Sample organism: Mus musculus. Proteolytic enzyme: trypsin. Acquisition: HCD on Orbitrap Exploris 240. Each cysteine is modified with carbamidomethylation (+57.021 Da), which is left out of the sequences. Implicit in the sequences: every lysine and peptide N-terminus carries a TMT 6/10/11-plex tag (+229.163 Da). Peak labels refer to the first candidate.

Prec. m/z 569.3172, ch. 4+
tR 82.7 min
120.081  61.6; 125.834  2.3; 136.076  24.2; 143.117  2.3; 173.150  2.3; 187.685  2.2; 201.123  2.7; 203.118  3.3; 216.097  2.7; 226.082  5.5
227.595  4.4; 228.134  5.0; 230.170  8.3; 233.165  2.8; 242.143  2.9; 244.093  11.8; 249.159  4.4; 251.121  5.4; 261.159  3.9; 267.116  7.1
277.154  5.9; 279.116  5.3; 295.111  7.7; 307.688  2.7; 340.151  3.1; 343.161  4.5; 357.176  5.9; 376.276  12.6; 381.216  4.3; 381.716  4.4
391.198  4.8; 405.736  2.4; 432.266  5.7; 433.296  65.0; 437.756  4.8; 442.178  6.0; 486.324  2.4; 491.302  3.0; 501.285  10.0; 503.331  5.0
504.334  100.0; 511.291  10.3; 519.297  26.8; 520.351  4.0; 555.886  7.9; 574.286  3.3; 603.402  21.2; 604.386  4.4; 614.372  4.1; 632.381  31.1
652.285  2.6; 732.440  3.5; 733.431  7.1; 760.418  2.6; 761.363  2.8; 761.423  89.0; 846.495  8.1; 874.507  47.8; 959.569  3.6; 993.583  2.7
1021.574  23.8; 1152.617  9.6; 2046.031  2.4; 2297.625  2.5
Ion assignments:
376.276: y1
433.296: y2
504.334: y3
603.402: y4
732.440: y5
846.495: y6
959.569: y7
432.266: b2
519.297: b3
632.381: b4
761.423: b5
874.507: b6
1021.574: b7
1152.617: b8
486.324: y3-H2O
501.285: b3-H2O
614.372: b4-H2O
491.302: a3
604.386: a4
733.431: a5
993.583: a7
201.123: int SL
216.097: int NE-CO
226.082: int NE-H2O
228.134: int LN
233.165: int LF-CO
244.093: int NE
249.159: int YL-CO
251.121: int FM-CO
261.159: int LF
267.116: int MY-CO
277.154: int YL
279.116: int FM
295.111: int MY
343.161: int NEV
357.176: int LNE
391.198: int YLN
442.178: int FMY
120.081: Imm-F
136.076: Imm-Y
230.170: tag ion
Sequences that fit:
1. TTSLELFMYLNEVAGK, very high, 99%
PTMs: only the fixed ones
Precursor error: +0.6 ppm
Share of listed intensity explained: 89%
Backbone bonds with an ion: 14 of 15
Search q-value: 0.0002
Source protein: Argininosuccinate synthase (Ass1, P16460)
Residues: 245-260
Observed mass: 2273.240 Da